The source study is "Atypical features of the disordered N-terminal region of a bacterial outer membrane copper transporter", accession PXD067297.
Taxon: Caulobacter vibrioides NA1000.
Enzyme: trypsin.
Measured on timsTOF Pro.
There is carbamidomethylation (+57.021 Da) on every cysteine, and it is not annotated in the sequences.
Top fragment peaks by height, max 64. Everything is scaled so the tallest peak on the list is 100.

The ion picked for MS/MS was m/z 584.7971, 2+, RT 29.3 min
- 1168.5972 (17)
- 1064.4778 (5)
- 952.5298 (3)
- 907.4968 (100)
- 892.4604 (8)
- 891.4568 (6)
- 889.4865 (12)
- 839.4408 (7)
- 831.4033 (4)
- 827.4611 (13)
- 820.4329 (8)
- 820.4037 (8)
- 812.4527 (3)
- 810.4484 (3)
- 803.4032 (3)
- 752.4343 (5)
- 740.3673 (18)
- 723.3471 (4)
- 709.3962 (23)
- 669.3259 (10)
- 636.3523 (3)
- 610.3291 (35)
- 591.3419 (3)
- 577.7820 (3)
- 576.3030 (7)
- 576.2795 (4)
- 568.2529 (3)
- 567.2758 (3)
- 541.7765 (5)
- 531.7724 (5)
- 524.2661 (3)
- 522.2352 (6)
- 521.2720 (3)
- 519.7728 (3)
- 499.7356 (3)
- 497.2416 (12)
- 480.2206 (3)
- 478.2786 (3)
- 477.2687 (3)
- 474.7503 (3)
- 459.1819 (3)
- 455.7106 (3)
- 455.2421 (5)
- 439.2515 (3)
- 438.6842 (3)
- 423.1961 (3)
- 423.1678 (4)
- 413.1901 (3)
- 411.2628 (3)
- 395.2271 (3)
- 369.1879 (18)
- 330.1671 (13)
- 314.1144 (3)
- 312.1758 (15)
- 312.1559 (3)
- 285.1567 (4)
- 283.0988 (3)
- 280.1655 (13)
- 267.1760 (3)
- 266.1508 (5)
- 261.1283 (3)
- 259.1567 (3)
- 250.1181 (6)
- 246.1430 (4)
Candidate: EMPTVIQGGVH at M+1 (prob. 0.90); alternatively ESLVAELDHR (prob. 0.05)
Different peptides fit this precursor.
PTMs: none; Matched intensity: 42%; Bond coverage: 7 of 10; Precursor neutral mass: 1167.580 Da (M+1 peak); Stretches of unproven order: G8-H11
Identified fragments, assuming the first:
- 1168.5972 (17) unassigned
- 1064.4778 (5) unassigned
- 952.5298 (3) unassigned
- 907.4968 (100) y9
- 892.4604 (8) unassigned
- 891.4568 (6) unassigned
- 889.4865 (12) y9-H2O
- 839.4408 (7) unassigned
- 831.4033 (4) unassigned
- 827.4611 (13) unassigned
- 820.4329 (8) unassigned
- 820.4037 (8) unassigned
- 812.4527 (3) unassigned
- 810.4484 (3) y8
- 803.4032 (3) unassigned
- 752.4343 (5) unassigned
- 740.3673 (18) unassigned
- 723.3471 (4) unassigned
- 709.3962 (23) y7
- 669.3259 (10) unassigned
- 636.3523 (3) unassigned
- 610.3291 (35) y6
- 591.3419 (3) unassigned
- 577.7820 (3) unassigned
- 576.3030 (7) unassigned
- 576.2795 (4) unassigned
- 568.2529 (3) unassigned
- 567.2758 (3) unassigned
- 541.7765 (5) unassigned
- 531.7724 (5) unassigned
- 524.2661 (3) unassigned
- 522.2352 (6) unassigned
- 521.2720 (3) unassigned
- 519.7728 (3) y10 2+
- 499.7356 (3) unassigned
- 497.2416 (12) y5
- 480.2206 (3) y5-NH3
- 478.2786 (3) unassigned
- 477.2687 (3) unassigned
- 474.7503 (3) unassigned
- 459.1819 (3) unassigned
- 455.7106 (3) unassigned
- 455.2421 (5) unassigned
- 439.2515 (3) unassigned
- 438.6842 (3) unassigned
- 423.1961 (3) unassigned
- 423.1678 (4) unassigned
- 413.1901 (3) unassigned
- 411.2628 (3) unassigned
- 395.2271 (3) unassigned
- 369.1879 (18) y4
- 330.1671 (13) unassigned
- 314.1144 (3) unassigned
- 312.1758 (15) unassigned
- 312.1559 (3) unassigned
- 285.1567 (4) unassigned
- 283.0988 (3) unassigned
- 280.1655 (13) unassigned
- 267.1760 (3) unassigned
- 266.1508 (5) unassigned
- 261.1283 (3) unassigned
- 259.1567 (3) unassigned
- 250.1181 (6) unassigned
- 246.1430 (4) unassigned